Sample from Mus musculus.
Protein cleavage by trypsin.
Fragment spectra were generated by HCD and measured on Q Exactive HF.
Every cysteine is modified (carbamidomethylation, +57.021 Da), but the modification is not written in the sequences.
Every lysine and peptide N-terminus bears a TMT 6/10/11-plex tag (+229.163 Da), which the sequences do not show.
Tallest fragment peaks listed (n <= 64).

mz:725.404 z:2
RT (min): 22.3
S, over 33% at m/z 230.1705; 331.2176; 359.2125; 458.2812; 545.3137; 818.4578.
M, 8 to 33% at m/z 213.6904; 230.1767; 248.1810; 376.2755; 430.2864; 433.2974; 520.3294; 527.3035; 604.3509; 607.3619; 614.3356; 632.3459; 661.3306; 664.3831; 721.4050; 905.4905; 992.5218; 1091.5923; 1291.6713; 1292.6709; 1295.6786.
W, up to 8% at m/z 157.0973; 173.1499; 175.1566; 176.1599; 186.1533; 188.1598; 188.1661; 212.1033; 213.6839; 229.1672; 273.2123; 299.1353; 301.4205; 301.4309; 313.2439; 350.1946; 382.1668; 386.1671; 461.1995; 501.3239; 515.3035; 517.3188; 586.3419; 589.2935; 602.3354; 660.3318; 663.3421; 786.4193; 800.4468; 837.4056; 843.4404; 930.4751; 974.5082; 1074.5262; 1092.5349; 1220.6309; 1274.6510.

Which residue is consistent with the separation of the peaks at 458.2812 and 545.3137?
Gap 87.0325: serine (S), residue mass 87.0320.

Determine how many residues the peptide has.
Peptide length = 11 residues.

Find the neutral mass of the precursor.
It comes to 1448.793 Da, via (m/z − 1.00728) × 2.

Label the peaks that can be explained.
376.2755,y1+
433.2974,y2+
520.3294,y3+
607.3619,y4+
664.3831,y5+
721.4050,y6+
818.4578,y7+
905.4905,y8+
992.5218,y9+
1091.5923,y10+
359.2125,b1+
458.2812,b2+
545.3137,b3+
632.3459,b4+
786.4193,b6+
843.4404,b7+
930.4751,b8+
1074.5262,b10+
800.4468,y7-H2O+
974.5082,y9-H2O+
527.3035,b3-H2O+
614.3356,b4-H2O+
331.2176,a1+
430.2864,a2+
517.3188,a3+
604.3509,a4+
212.1033,int. PGG
299.1353,int. SPGG
386.1671,int. PGGSS
230.1705,intact tag

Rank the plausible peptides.
EVSSPGGSSGK
Est. probability: 99%
Competing matches: nothing close

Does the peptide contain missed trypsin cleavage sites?
No.

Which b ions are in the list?
b1, b2, b3, b4, b6, b7, b8 and b10.

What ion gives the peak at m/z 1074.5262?
m/z 1074.5262 corresponds to b10+, i.e. the first 10 residues (EVSSPGGSSG), charge 1+.